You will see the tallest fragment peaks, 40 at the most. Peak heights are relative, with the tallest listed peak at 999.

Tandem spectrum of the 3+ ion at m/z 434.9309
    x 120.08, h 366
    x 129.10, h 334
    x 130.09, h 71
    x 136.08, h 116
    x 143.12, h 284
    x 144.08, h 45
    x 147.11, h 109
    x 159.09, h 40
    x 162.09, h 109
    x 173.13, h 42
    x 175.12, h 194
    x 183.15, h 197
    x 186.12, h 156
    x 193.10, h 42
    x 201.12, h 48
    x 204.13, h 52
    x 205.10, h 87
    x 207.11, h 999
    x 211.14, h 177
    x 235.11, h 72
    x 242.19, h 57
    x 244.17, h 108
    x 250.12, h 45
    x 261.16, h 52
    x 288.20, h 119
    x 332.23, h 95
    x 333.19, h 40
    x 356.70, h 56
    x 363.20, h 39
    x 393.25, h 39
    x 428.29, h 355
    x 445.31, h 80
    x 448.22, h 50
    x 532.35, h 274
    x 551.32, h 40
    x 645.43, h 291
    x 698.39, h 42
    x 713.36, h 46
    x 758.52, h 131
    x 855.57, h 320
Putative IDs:
* SFGGVPLISLGKK (0.99)
Theoretical neutral mass: 1301.7707 Da
Error: +0.1 ppm
Explained intensity: 73%
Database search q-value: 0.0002
Precursor neutral mass: 1301.771 Da
Residues whose order the peaks leave open: S1-F2, G3-V5, G11-K12
Fragment assignments:
120.08  Imm-F
129.10  y1-H2O
130.09  y1-NH3
147.11  y1
173.13  internal-IS-CO
183.15  internal-PL-CO
186.12  internal-GK
201.12  internal-IS
205.10  internal-FG
207.11  a2
211.14  internal-PL
235.11  b2
332.23  y3
428.29  y8^2
445.31  y4
448.22  b5
532.35  y5
645.43  y6
758.52  y7
855.57  y8

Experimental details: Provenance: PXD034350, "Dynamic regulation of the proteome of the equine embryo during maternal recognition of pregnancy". The specimen is from Equus caballus. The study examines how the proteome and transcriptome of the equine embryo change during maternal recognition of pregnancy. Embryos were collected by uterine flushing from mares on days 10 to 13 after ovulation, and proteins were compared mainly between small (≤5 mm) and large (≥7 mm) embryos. Recorded for this sample: material: embryo (conceptus). Protease: trypsin. Spectra were acquired by HCD fragmentation; the instrument was Q Exactive HF.